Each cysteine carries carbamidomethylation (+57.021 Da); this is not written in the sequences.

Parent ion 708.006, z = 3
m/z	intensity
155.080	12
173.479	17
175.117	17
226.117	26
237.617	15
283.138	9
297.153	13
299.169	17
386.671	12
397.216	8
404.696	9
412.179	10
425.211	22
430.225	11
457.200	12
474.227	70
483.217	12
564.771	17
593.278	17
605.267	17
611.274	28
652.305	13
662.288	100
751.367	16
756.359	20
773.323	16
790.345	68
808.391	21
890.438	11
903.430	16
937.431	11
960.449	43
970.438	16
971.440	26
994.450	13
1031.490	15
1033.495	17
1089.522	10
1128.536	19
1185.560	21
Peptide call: GEPGAAGAP[Oxidation]GGVGPAGLQGMP[Oxidation]GER, probability 70%
Annotated peaks: 155.080 -> int PG, 175.117 -> y1, 226.117 -> int PGA, 237.617 -> y4^2, 283.138 -> int GPAG, 297.153 -> int PGAA, 299.169 -> int GLQ, 386.671 -> y7-18^2, 412.179 -> b5, 425.211 -> int PGAAGA, 457.200 -> y4-17, 474.227 -> y4, 483.217 -> b6, 564.771 -> y11^2, 593.278 -> y12^2, 605.267 -> y5, 611.274 -> b8, 662.288 -> y6, 756.359 -> y16^2, 773.323 -> y7-17, 790.345 -> y7, 903.430 -> y8, 937.431 -> b12, 960.449 -> y9, 994.450 -> b13, 1031.490 -> y10, 1128.536 -> y11, 1185.560 -> y12

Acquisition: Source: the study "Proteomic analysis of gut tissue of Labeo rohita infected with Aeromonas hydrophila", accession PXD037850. This one is from Labeo rohita. Experimental condition: material: intestine tissue; treatment: vehicle (PBS injection); time: 48 hours post infection. Digestion: trypsin. These are HCD spectra acquired on Orbitrap Fusion.